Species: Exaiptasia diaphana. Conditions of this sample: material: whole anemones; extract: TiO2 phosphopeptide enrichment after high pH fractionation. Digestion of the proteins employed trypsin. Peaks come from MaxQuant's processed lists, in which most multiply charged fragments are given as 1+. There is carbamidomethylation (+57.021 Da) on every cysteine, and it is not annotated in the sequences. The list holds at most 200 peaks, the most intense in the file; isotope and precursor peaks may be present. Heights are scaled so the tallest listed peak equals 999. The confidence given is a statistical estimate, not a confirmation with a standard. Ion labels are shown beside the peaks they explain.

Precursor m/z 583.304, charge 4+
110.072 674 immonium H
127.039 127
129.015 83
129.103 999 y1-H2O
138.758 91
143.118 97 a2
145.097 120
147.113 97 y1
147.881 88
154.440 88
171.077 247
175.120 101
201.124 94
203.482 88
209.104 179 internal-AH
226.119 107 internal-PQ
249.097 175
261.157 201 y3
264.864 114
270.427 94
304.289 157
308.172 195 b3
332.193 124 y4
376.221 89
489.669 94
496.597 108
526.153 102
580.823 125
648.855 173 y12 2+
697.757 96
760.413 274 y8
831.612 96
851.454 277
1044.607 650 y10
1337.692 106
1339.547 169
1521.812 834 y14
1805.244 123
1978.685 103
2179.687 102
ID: VAHEKPM(+15.99)PQHDKRPPPHAGGK (confidence 90%)
Mods: oxidation on M7 | Share of listed intensity explained: 59% | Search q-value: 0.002 | Observed mass: 2329.187 Da